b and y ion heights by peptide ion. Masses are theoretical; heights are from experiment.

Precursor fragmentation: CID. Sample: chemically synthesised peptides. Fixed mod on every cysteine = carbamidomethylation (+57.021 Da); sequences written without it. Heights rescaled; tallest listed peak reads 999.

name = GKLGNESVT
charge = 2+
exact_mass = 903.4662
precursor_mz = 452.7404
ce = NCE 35
m/z intensità assegnazione
186.124 200 b2
219.134 50 y2
235.640 80 b5^2
299.208 40 b3
300.161 30 b6^2
306.166 50 y3
343.677 20 b7^2
356.229 70 b4
393.211 170 b8^2
424.230 50 y8^2
435.209 529 y4
470.272 60 b5
549.251 50 y5
599.315 100 b6
606.273 50 y6
686.347 80 b7
719.357 190 y7
785.415 999 b8

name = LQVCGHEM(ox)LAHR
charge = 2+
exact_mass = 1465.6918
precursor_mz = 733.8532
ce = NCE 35
m/z intensità assegnazione
242.150 200 b2
312.178 250 y2
341.218 150 b3
383.215 200 y3
483.732 50 y8^2
496.299 150 y4
501.249 100 b4
558.270 150 b5
563.748 300 y9^2
613.282 999 y10^2
643.334 300 y5
677.311 150 y11^2
695.329 250 b6
772.377 250 y6
824.372 200 b7
909.436 200 y7
966.457 400 y8
971.407 100 b8
1084.491 150 b9
1126.488 350 y9
1155.529 200 b10
1225.557 250 y10
1292.587 200 b11

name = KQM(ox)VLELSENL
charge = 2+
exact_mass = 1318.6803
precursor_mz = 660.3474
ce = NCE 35
m/z intensità assegnazione
246.145 160 y2
375.187 60 y3
404.196 30 b3
429.741 10 b7^2
462.219 320 y4
473.257 20 b8^2
503.265 190 b4
537.779 90 b9^2
575.304 270 y5
594.800 999 b10^2
616.349 450 b5
704.346 250 y6
745.391 440 b6
817.430 130 y7
858.475 799 b7
916.499 40 y8
945.507 210 b8
1063.534 30 y9
1074.550 360 b9
1188.593 10 b10

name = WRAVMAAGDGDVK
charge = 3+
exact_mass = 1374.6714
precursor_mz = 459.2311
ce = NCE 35
m/z intensità assegnazione
147.113 20 y1
246.181 70 y2
257.150 20 b4^2
295.643 40 y6^2
322.671 110 b5^2
331.161 330 y7^2
343.188 20 b2
358.189 310 b6^2
361.208 30 y3
366.680 280 y8^2
393.708 999 b7^2
414.225 50 b3
418.230 80 y4
422.218 230 b8^2
432.200 80 y9^2
479.732 120 b9^2
508.243 20 b10^2
513.293 60 b4
517.253 10 y11^2
533.257 210 y5
565.756 150 b11^2
590.278 989 y6
595.303 30 y12^2
615.290 70 b12^2
644.334 140 b5
661.315 270 y7
715.371 200 b6
732.352 120 y8
786.408 50 b7

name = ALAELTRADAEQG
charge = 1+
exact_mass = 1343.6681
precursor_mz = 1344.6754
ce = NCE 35
m/z intensità assegnazione
746.343 20 y7
755.441 100 b7
826.478 40 b8
847.390 10 y8
941.505 999 b9
960.474 230 y9
1012.542 70 b10
1089.517 20 y10
1141.585 380 b11
1160.554 30 y11
1269.643 120 b12

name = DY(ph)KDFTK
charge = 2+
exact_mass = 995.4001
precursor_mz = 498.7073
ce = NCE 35
m/z intensità assegnazione
147.113 20 y1
248.160 40 y2
359.064 100 b2
395.229 300 y3
441.194 999 y6^2
487.159 60 b3
510.256 80 y4
602.186 270 b4
638.351 140 y5
749.254 70 b5
850.302 70 b6
881.380 10 y6

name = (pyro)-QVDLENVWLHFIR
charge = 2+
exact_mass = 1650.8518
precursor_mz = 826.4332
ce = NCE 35
m/z intensità assegnazione
288.203 60 y2
326.135 60 b3
435.271 210 y3
436.250 60 y6^2
439.219 150 b4
485.785 10 y7^2
542.806 130 y8^2
568.261 120 b5
572.330 639 y4
607.327 190 y9^2
609.301 60 b10^2
663.870 340 y10^2
682.304 130 b6
685.414 470 y5
721.383 210 y11^2
739.377 30 b12^2
770.917 30 y12^2
781.373 699 b7
871.494 999 y6
967.452 180 b8
970.562 200 y7
1080.536 50 b9
1084.605 320 y8
1213.648 120 y9
1217.595 120 b10
1364.663 70 b11
1477.747 80 b12

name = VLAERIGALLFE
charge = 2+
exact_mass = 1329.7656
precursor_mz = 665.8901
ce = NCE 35
m/z intensità assegnazione
213.160 25 b2
295.129 455 y2
405.745 13 b8^2
408.213 190 y3
413.239 25 b4
459.774 13 y8^2
462.287 89 b9^2
518.829 240 b10^2
521.297 215 y4
524.295 25 y9^2
559.814 139 y10^2
569.341 139 b5
592.334 860 y5
616.356 228 y11^2
649.356 493 y6
682.425 164 b6
739.446 126 b7
762.440 51 y7
810.483 266 b8
918.541 63 y8
923.567 519 b9
1036.651 999 b10
1047.583 63 y9
1118.620 202 y10
1183.720 51 b11
1231.704 25 y11

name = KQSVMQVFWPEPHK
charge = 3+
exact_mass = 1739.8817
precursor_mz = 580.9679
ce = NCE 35
m/z intensità assegnazione
255.637 11 y4^2
257.161 11 b2
284.172 43 y2
287.655 32 b5^2
304.164 118 y5^2
344.193 21 b3
351.684 54 b6^2
381.224 118 y3
397.203 129 y6^2
401.218 129 b7^2
443.261 75 b4
470.737 161 y7^2
474.752 226 b8^2
510.267 118 y4
520.272 32 y8^2
567.792 365 b9^2
574.302 365 b5
607.320 999 y5
616.318 43 b10^2
649.821 21 y10^2
680.840 32 b11^2
699.355 54 y11^2
702.360 215 b6
729.366 43 b12^2
742.871 97 y12^2
793.399 473 y6
797.895 236 b13^2
801.429 290 b7
806.901 408 y13^2
940.468 215 y7
948.497 269 b8
1039.536 43 y8
1134.576 64 b9

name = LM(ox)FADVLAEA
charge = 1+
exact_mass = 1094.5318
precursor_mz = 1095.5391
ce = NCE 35
m/z intensità assegnazione
479.232 10 b4
594.259 50 b5
617.314 20 y6
693.328 200 b6
806.412 310 b7
835.420 30 y8
877.449 450 b8
1006.491 999 b9

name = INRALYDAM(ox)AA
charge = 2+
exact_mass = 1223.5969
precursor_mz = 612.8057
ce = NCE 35
m/z intensità assegnazione
308.127 70 y3
379.165 50 y4
384.235 40 b3
455.272 60 b4
459.246 30 b8^2
494.192 100 y5
499.242 40 y9^2
532.763 360 b9^2
556.264 40 y10^2
568.357 999 b5
657.255 160 y6
731.420 270 b6
770.339 30 y7
841.376 30 y8
846.447 150 b7
917.484 160 b8
997.477 20 y9
1064.519 110 b9